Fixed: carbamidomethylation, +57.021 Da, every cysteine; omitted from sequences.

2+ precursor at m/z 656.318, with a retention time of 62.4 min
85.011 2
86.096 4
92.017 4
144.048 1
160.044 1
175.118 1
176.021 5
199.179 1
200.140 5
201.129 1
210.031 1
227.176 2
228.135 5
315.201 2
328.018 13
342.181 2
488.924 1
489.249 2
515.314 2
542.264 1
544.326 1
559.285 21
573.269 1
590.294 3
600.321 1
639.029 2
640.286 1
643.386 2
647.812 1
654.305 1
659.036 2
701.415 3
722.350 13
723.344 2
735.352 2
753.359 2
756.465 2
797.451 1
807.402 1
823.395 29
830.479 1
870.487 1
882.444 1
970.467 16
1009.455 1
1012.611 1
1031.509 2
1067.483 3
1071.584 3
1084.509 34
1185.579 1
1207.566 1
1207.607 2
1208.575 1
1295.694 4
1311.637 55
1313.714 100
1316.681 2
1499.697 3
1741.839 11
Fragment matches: 1311.637 (precursor+), 1084.509 (y9+), 823.395 (y7+), 559.285 (y5+), 970.467 (y8+), 722.350 (y6+), 228.135 (b2+), 200.140 (a2+), 86.096 (imm(L/I)), 590.294 (b5+), 1067.483 (y9-NH3+), 342.181 (b3+), 735.352 (b6-H2O+), 489.249 (b4+), 753.359 (b6+), 175.118 (y1+), 647.812 (precursor-NH3++), 573.269 (b5-NH3+)
Assignment: NLNFTYPGTER 99%
Mods: none; Molecular formula: C58H86N16O19; Calculated mass: 1310.6255 Da; Intensity explained: 51%; Backbone bonds with an ion: 6 of 10; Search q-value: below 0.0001; Neutral mass: 1310.621 Da

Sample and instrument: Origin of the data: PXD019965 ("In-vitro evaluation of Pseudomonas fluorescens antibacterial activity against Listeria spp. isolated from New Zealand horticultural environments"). Material from Pseudomonas fluorescens was analysed. Sample details: material: cells; medium: BHI broth; time: 24 h growth; extract: whole-cell lysate, tryptic digest. Digestion enzyme: trypsin. Tandem mass spectra were obtained on TripleTOF 6600.